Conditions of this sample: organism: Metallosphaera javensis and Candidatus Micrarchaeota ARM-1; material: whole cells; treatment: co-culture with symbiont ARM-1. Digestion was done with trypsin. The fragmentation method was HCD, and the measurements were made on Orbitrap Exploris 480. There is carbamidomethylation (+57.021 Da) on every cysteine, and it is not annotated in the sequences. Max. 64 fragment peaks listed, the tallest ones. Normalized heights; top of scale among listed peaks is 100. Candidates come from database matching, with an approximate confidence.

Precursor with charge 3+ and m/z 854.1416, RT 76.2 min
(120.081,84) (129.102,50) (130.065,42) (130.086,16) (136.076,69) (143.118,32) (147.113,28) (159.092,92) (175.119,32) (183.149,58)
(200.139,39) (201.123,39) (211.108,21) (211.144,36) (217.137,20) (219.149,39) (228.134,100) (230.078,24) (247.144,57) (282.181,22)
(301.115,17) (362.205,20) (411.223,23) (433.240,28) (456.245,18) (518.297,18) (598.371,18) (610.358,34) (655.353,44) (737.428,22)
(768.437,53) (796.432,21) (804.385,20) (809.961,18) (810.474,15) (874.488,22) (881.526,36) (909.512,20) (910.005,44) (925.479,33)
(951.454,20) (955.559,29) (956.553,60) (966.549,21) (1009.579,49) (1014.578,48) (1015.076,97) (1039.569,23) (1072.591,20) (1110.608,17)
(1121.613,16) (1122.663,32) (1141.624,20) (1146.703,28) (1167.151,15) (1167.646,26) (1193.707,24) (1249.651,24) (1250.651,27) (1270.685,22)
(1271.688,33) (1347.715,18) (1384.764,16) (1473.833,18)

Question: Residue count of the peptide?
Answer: A total of 22 residues.

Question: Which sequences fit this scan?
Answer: VQIDINKEVEAQALQIIHELTR
Reliability: 99%
Competing matches: none close

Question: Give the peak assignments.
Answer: 175.119 [y1+] | 518.297 [y4+] | 655.353 [y5+] | 768.437 [y6+] | 881.526 [y7+] | 1009.579 [y8+] | 1122.663 [y9+] | 1193.707 [y10+] | 1110.608 [y19++] | 1167.151 [y20++] | 228.134 [b2+] | 456.245 [b4+] | 1039.569 [b9+] | 211.108 [b2-NH3+] | 200.139 [a2+] | 1167.646 [y20++ 13C]